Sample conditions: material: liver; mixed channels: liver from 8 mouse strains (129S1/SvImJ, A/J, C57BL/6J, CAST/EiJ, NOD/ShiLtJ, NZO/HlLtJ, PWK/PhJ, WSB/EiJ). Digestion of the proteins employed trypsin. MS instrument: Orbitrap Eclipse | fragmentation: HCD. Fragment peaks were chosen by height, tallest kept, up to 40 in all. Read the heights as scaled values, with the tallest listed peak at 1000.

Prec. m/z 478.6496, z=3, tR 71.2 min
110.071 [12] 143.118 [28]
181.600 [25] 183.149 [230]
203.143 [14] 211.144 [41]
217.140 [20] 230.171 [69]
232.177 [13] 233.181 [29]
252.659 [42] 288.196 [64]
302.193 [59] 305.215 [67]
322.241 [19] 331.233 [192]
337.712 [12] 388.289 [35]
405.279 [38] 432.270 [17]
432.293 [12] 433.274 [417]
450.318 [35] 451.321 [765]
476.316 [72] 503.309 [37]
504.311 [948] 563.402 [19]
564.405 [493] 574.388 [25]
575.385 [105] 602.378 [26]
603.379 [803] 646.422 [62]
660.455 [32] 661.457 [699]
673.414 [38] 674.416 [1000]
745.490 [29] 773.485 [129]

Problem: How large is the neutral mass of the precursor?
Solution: 1432.927 Da = 3 × (m/z − 1.00728).

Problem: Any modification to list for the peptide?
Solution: Yes, a TMTpro tag on the N-terminus and a TMTpro tag on K8.

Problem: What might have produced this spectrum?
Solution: (tmtpro)-QAVAVPLK(tmtpro)
Probability: 99%

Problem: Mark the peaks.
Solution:
183.149: int PL-CO
211.144: int PL
305.215: cleaved tag
331.233: y3^2
405.279: a1
433.274: b1
451.321: y1
476.316: a2
504.311: b2
564.405: y2
575.385: a3
603.379: b3
646.422: a4
661.457: y3
674.416: b4
745.490: a5
773.485: b5

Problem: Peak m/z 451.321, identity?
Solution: The ion at m/z 451.321 is y1, corresponding to the last residue (K), charge 1+.

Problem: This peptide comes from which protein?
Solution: Formimidoyltransferase-cyclodeaminase (Ftcd, Q91XD4), residues 446 to 453.

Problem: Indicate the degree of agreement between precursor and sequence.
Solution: Calculated m/z 478.6494 implies an error of +0.5 ppm.

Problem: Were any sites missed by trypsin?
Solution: No.